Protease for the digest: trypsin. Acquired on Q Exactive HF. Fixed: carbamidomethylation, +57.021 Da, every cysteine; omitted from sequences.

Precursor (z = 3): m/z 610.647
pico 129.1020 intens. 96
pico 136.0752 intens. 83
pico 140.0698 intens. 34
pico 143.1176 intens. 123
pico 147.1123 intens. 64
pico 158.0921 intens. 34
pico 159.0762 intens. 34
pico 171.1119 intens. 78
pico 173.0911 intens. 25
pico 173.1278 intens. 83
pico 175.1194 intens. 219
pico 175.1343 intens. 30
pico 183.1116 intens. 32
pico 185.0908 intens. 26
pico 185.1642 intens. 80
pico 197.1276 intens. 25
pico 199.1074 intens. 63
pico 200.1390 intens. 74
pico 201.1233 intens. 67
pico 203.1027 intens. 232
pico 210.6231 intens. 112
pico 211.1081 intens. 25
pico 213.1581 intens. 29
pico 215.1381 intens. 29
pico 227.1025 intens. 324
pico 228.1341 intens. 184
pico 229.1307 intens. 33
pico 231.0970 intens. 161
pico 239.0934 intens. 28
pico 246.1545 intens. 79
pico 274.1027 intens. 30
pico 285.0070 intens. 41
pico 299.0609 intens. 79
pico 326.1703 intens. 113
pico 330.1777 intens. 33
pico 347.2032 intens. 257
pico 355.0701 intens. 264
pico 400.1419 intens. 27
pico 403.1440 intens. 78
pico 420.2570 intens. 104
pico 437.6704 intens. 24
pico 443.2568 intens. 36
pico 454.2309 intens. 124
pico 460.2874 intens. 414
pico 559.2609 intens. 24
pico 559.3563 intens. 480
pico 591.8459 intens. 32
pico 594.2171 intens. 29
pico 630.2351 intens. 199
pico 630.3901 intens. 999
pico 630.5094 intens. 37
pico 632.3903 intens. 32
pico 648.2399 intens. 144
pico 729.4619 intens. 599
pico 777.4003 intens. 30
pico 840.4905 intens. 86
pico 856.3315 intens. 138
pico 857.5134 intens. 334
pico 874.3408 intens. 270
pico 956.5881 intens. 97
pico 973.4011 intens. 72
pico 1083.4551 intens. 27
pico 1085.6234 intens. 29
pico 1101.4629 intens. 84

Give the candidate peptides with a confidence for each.
TEGDTGSPEVQVAVLTAR (very high, 99%)

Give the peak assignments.
y1 175.1194
y2 246.1545
y3 347.2032
y4 460.2874
y5 559.3563
y6 630.3901
y7 729.4619
y8 857.5134
y9 956.5881
y10 1085.6234
y11^2 591.8459
b2 231.0970
b4 403.1440
b7 648.2399
b9 874.3408
b10 973.4011
b11 1101.4629
y1-NH3 158.0921
y2-NH3 229.1307
y3-NH3 330.1777
y4-NH3 443.2568
y8-NH3 840.4905
y8-H2O^2 420.2570
b7-H2O 630.2351
b9-H2O 856.3315
b11-H2O 1083.4551
a2 203.1027
int VA-CO 143.1176
int TG 159.0762
int VA 171.1119
int TA 173.0911
int SP 185.0908
int VL-CO 185.1642
int LT-H2O 197.1276
int PE-CO 199.1074
int VQ-CO 200.1390
int VL 213.1581
int LT 215.1381
int PE 227.1025
int VQ 228.1341
int GDT 274.1027
int PEV 326.1703
int PEVQ 454.2309

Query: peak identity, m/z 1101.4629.
m/z 1101.4629, ion b11, the first 11 residues (TEGDTGSPEVQ), charge 1+.

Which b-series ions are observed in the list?
b2, b4, b7, b9, b10 and b11.